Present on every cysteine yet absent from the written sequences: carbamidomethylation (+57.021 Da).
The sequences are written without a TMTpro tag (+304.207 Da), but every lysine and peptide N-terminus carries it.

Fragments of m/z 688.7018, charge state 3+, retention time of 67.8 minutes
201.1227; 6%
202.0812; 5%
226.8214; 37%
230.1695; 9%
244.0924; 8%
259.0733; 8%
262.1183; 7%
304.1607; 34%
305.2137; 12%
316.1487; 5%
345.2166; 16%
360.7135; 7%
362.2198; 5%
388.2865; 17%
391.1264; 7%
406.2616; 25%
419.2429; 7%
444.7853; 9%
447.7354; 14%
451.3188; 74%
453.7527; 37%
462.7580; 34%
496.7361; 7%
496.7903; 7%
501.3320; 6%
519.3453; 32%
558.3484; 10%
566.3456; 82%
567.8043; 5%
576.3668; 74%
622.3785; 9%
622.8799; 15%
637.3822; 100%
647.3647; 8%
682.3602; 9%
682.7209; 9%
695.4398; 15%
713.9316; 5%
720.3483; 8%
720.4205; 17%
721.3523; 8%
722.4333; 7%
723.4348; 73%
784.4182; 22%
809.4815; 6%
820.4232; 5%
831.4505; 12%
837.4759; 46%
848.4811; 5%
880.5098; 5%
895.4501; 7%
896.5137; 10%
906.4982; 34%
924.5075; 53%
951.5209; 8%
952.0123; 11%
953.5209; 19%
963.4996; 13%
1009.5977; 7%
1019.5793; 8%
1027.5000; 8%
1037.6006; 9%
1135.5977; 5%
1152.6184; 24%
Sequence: TLGFNSLDQM[Oxidation]ADK
Estimated confidence: 99%
Alternative assignments: none found
Molecular formula: C77[13C]14H148N18[15N]4O29S | Theoretical neutral mass: 2063.0854 Da | Precursor mass error: -0.9 ppm | Bonds covered: 12 of 12 | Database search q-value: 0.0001 | From protein: Glycine dehydrogenase (decarboxylating) (gcvP, Q6MPZ6) | Position in protein: 30-42 | Precursor neutral mass: 2063.084 Da | Order not fixed by the main ion series: none
Identified fragments:
y3 637.3822
y2 566.3456
y1 451.3188
b3 576.3668
b4 723.4348
b6 924.5075
b5 837.4759
b6-H2O 906.4982
b2 519.3453
b1 406.2616
b8 1152.6184
y4 784.4182
y4-CH4SO 720.4205
a4 695.4398
y5-H2O++ 447.7354
y6-CH4SO 963.4996
tag ion 305.2137
a6 896.5137
b7 1037.6006
y6 1027.5000
int. DQ 244.0924
b7-H2O 1019.5793
int. DQM[Oxidation] 391.1264
y5-NH3 895.4501
int. FN 262.1183
a7 1009.5977
int. SL 201.1227
a5 809.4815
b2-H2O 501.3320
y5-CH4SO 848.4811
b8-NH3 1135.5977
int. NS 202.0812
int. SLD 316.1487

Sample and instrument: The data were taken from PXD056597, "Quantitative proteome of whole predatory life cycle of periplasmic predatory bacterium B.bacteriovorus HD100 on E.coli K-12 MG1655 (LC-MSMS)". Organism(s): Bdellovibrio bacteriovorus HD100. Experimental condition: strain: HD100 and K-12 MG1655; material: cell pellet; genotype: wild type; medium: Ca/HEPES buffer. The proteins underwent trypsin digestion. Instrument used: Orbitrap Fusion Lumos.